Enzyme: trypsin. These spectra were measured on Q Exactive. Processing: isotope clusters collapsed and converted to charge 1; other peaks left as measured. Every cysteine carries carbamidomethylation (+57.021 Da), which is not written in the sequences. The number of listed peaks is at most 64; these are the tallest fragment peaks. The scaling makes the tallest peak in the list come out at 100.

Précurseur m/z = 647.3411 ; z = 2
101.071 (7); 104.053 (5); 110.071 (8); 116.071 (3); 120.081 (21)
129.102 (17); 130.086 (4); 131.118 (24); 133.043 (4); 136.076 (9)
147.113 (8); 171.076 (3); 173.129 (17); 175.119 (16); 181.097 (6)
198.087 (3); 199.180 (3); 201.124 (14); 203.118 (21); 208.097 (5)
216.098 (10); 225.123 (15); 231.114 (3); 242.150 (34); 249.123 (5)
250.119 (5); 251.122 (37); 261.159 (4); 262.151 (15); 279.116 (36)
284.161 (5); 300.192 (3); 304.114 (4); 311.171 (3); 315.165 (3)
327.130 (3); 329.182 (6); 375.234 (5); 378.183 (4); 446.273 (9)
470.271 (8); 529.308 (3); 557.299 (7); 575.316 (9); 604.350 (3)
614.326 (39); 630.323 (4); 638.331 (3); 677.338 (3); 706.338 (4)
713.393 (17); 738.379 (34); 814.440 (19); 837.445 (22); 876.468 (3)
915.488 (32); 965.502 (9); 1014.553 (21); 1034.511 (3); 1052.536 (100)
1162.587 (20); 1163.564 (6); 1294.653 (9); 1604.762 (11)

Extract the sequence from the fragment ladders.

The precursor, m/z 647.3411 with charge state 2+, has neutral mass 1292.668 Da.

The y series goes from the C-terminus, and its starting value is water plus a proton (19.018):
y1 175.119: +156.101 = R
y2 262.151: +87.032 = S
y3 375.234: +113.083 = L/I
y4 446.273: +71.039 = A
y5 575.316: +129.043 = E
y6 738.379: +163.063 = Y
y7 837.445: +99.066 = V
y8 965.502: +128.057 = Q
y9 1052.536: +87.034 = S
The whole peptide (MH+) lies 241.14 above the last y ion, matching a mass that would fit L/I + Q

b-ion series, N-terminus onward, starting at 1.007 (a proton):
b2 242.150: +241.143 = a mass that would fit L/I + Q
b3 329.182: +87.032 = S

Result: [241.143]SQVYEALSR, incomplete where a mass is shown. Each L may be isoleucine.

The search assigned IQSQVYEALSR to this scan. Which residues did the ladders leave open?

The gap of 241.143 is IQ, calculated 241.143.
Whole peptide: calculated 1292.672 Da, measured 1292.668.

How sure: almost certain
Annotation: imm Q = 101.07 | imm Y = 136.08 | internal-LS-CO = 173.13 | y1 = 175.12 | internal-QS-H2O = 198.09 | internal-LS = 201.12 | internal-QS = 216.10 | b2-NH3 = 225.12 | b2 = 242.15 | y2 = 262.15 | b3-H2O = 311.17 | internal-SQV = 315.17 | b3 = 329.18 | y3 = 375.23 | y4 = 446.27 | y5-H2O = 557.30 | y5 = 575.32 | p-H2O(2+) = 638.33 | y6 = 738.38 | y7 = 837.45 | y8 = 965.50 | y9 = 1052.54 | y10-H2O = 1162.59 | y10-NH3 = 1163.56